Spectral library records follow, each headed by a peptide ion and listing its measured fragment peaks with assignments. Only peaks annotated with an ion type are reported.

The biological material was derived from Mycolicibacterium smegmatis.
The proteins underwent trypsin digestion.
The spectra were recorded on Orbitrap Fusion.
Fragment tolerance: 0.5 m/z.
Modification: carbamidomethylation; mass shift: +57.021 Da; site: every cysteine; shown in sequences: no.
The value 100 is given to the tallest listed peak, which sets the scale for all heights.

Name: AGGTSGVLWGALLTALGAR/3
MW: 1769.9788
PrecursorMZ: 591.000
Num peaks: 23
129.22 10 b2
159.07 29 W immonium
175.05 27 y1
186.25 13 b3
244.19 12 y5(2+)
246.19 9 y2
286.15 10 y3-NH3
303.15 31 y3
416.26 51 y4
470.20 9 y5-NH3 or b11-H2O(2+)
487.30 62 y5
512.16 10 b7-H2O
588.36 100 y6
643.42 10 b8
699.50 8 y14(2+)
701.50 50 y7
814.75 13 y8
885.51 9 y9
942.44 25 y10
943.41 10 y10 iso1
957.54 18 b11
958.46 13 b11 iso1
1052.60 8 b12-H2O
Confidence: very high

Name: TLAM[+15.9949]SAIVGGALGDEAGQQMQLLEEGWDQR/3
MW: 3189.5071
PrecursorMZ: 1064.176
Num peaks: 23
159.06 11 W immonium
175.17 27 y1
187.14 24 a2
215.16 16 b2
286.20 37 b3
303.23 100 y2
418.24 25 y3
433.25 11 b4
502.21 14 b5-H2O
573.27 28 b6-H2O or y9(2+)
591.27 18 b6
604.38 22 y4
661.39 50 y5
662.34 26 y5 iso1
686.41 18 b7-H2O
704.43 14 b7
790.41 38 y6
791.37 25 y6 iso1
919.46 47 y7
1032.55 49 y8
1033.51 31 y8 iso1
1145.57 27 y9
1273.65 17 y10 or b14
Confidence: high
Lower-ranked matches: TLAMSAIVGGALGDEAGQQM[+15.9949]QLLEEGWDQR, very low

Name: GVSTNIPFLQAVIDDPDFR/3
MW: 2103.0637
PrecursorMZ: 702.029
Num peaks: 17
129.14 31 a2
157.12 15 b2
175.14 20 y1
216.17 10 a3
322.20 83 y2
529.36 13 b10(2+)
534.25 100 y4
535.31 27 y4 iso1
649.38 27 y5
764.24 32 y6
816.38 12 b8
877.46 38 y7
878.36 18 y7 iso1
976.40 16 y8
977.47 9 y8 iso1
1047.54 16 y9
1048.52 12 y9 iso1
Confidence: very high

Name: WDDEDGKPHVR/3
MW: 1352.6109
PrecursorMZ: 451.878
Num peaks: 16
157.09 3 y1-H2O
159.07 52 W immonium
175.12 37 y1
206.24 3 y3(2+)
254.73 28 y4(2+)
274.19 14 y2
347.31 10 y6(2+)
411.30 21 y3
491.29 8 y4-NH3
508.32 100 y4
509.29 30 y4 iso1
636.35 3 y5
693.42 11 y6
694.41 3 y6 iso1
808.45 8 y7
809.41 4 y7 iso1
Confidence: very high